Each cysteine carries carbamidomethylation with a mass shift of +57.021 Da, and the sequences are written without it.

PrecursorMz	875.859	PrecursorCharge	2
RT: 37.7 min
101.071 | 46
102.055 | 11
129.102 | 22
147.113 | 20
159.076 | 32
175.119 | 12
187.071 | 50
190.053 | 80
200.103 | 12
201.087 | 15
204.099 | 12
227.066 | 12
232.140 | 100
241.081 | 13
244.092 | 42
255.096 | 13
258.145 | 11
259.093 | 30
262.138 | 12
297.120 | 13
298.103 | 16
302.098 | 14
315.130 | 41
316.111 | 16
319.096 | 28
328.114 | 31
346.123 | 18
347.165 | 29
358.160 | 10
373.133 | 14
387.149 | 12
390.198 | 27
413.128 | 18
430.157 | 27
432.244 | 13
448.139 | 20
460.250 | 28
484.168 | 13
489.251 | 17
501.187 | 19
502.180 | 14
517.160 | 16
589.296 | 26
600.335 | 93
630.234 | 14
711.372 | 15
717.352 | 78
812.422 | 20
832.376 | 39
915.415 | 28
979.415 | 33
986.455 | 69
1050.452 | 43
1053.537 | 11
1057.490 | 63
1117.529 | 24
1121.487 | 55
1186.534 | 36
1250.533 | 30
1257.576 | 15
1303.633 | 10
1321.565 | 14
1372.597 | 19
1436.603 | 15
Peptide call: DAQDAEAAM[+15.9949]DGAELDGR, probability 90%
Modified residues: oxidation on M9; Formula: C67H107N21O32S; Monoisotopic mass: 1749.7112 Da; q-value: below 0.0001; Taxon: Homo sapiens; Precursor neutral mass: 1749.703 Da; Residues the ladder does not order: D1-A2, G11-A12
Annotated peaks:
101.071 | 46 (immonium Q)
102.055 | 11 (immonium E)
129.102 | 22 (n/a)
147.113 | 20 (n/a)
159.076 | 32 (a2)
175.119 | 12 (y1)
187.071 | 50 (b2)
190.053 | 80 (n/a)
200.103 | 12 (internal AQ)
201.087 | 15 (internal AE)
204.099 | 12 (n/a)
227.066 | 12 (n/a)
232.140 | 100 (y2)
241.081 | 13 (n/a)
244.092 | 42 (internal QD)
255.096 | 13 (n/a)
258.145 | 11 (n/a)
259.093 | 30 (n/a)
262.138 | 12 (n/a)
297.120 | 13 (b3-H2O)
298.103 | 16 (b3-NH3)
302.098 | 14 (n/a)
315.130 | 41 (b3)
316.111 | 16 (internal DAE)
319.096 | 28 (n/a)
328.114 | 31 (n/a)
346.123 | 18 (n/a)
347.165 | 29 (y3)
358.160 | 10 (internal ELD)
373.133 | 14 (internal DGAE)
387.149 | 12 (internal DAEA)
390.198 | 27 (n/a)
413.128 | 18 (b4-NH3)
430.157 | 27 (b4)
432.244 | 13 (n/a)
448.139 | 20 (n/a)
460.250 | 28 (y4)
484.168 | 13 (b5-NH3)
489.251 | 17 (n/a)
501.187 | 19 (b5)
502.180 | 14 (n/a)
517.160 | 16 (n/a)
589.296 | 26 (y5)
600.335 | 93 (n/a)
630.234 | 14 (b6)
711.372 | 15 (n/a)
717.352 | 78 (y7)
812.422 | 20 (n/a)
832.376 | 39 (y8)
915.415 | 28 (y9-CH4SO)
979.415 | 33 (y9)
986.455 | 69 (y10-CH4SO)
1050.452 | 43 (y10)
1053.537 | 11 (n/a)
1057.490 | 63 (y11-CH4SO)
1117.529 | 24 (n/a)
1121.487 | 55 (y11)
1186.534 | 36 (y12-CH4SO)
1250.533 | 30 (y12)
1257.576 | 15 (y13-CH4SO)
1303.633 | 10 (n/a)
1321.565 | 14 (y13)
1372.597 | 19 (y14-CH4SO)
1436.603 | 15 (y14)

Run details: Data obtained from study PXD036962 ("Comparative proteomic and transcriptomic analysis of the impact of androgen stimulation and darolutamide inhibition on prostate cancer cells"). Sample: Homo sapiens. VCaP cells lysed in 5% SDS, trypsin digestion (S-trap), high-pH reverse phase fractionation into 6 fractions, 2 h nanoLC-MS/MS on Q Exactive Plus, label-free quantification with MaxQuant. Conditions of this sample: strain: VCaP; material: prostate cancer cell line. The proteins had been digested by trypsin. MS/MS on Q Exactive Plus, fragmentation by HCD.